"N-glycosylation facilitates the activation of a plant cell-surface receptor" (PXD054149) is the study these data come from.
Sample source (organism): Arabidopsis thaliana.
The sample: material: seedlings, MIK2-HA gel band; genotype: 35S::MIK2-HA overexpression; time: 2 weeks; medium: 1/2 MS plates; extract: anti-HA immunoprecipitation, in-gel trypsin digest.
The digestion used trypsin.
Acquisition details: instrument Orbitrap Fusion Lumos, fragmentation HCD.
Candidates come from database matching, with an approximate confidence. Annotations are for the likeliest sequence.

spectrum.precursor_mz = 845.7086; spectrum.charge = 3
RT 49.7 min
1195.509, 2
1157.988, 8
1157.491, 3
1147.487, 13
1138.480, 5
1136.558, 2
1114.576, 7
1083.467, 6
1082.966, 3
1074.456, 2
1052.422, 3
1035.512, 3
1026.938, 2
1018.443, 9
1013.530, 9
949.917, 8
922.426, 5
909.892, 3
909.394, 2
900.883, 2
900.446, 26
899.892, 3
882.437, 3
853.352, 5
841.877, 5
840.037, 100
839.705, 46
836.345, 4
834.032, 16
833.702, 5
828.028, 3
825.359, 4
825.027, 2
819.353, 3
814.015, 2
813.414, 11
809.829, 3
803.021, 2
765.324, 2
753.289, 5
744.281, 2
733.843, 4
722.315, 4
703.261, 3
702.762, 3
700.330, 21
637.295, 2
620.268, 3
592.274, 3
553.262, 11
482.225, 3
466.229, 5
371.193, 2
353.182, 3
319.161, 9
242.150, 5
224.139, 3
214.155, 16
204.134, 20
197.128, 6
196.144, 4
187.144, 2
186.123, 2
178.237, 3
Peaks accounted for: y2 +GK 204.13, y3 +D 319.16, y4 +F 466.23, y5 +S 553.26, y6 +F 700.33, y7 +I 813.41, y8 +S 900.45, y9 +L 1013.53, y10 +T 1114.58, y14++ 733.84, y16++ +SE 841.88, y18++ +TD 949.92, y19++ +H 1018.44, y20++ +E 1082.97, y20+++ 722.32, y21++ +E 1147.49, y21+++ 765.32, y22+++ +I 803.02, b2 +QI 242.15, b3 +E 371.19, b5 +EH 637.30, y2-H2O 186.12, y8-H2O 882.44, y20-NH3++ 1074.46, b2-H2O 224.14, b3-H2O 353.18, b4-H2O 482.23, b5-NH3 620.27, b7-NH3 836.35, b9-NH3 1052.42, b13-NH3++ 702.76, b14-NH3++ 753.29, b15-NH3++ 809.83, b17-H2O++ 909.39, b17-NH3++ 909.89, b19-NH3++ 1026.94, b21-H2O++ 1157.49, b21-NH3++ 1157.99, a2 214.16, prec-H2O+++ 839.71, prec-NH3+++ 840.04, b13-NH3++ M+1 703.26, y20++ M+1 1083.47
Best candidate: QIEEHTDSESGGETLSIFSFDGK with a sodium ion in place of a proton (+21.982 Da) (unlocalised) (confidence 90%)
Observed mass: 2534.104 Da